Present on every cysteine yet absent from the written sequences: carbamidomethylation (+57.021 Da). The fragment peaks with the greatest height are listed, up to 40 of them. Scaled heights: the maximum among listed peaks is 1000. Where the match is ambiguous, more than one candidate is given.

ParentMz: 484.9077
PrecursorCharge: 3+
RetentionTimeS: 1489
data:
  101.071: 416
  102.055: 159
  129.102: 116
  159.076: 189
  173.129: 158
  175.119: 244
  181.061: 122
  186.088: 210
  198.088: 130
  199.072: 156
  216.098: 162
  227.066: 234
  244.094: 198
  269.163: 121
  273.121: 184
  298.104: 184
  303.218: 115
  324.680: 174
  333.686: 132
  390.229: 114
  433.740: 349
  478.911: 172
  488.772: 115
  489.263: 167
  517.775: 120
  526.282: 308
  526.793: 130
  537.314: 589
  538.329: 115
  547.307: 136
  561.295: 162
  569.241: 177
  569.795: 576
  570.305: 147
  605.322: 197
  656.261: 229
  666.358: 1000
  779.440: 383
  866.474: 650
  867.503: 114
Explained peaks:
y1	175.119
y2	303.218
y4	537.314
y4^2+	269.163
y5	666.358
y5^2+	333.686
y6	779.440
y6^2+	390.229
y7	866.474
y7^2+	433.740
y9^2+	526.282
y10^2+	569.795
y11^2+	605.322
b2	244.094
y5-H2O^2+	324.680
y8-H2O^2+	488.772
y8-NH3^2+	489.263
y9-NH3^2+	517.775
b2-NH3	227.066
b3-NH3	298.104
b6-H2O	569.241
b7-H2O	656.261
a1	101.071
a2	216.098
precursor-H2O^3+	478.911
int(AS)	159.076
int(GQ)	186.088
int(SGQ)	273.121
Imm-E	102.055
First choice: QDASGQSLESFKR
Probability correct: 99%
Close rivals: none close
Mods: none
Formula: C60H97N19O23
Intensity explained: 84%
From protein: Myosin-binding protein C, fast-type (MYBPC2, Q14324)
Residues: 158-170
Neutral mass: 1451.701 Da
Order not shown by the fragments: Q1-D2, G5-Q6, S10-F11

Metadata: Sample: Homo sapiens. The sample was digested using trypsin. Fragmentation: HCD.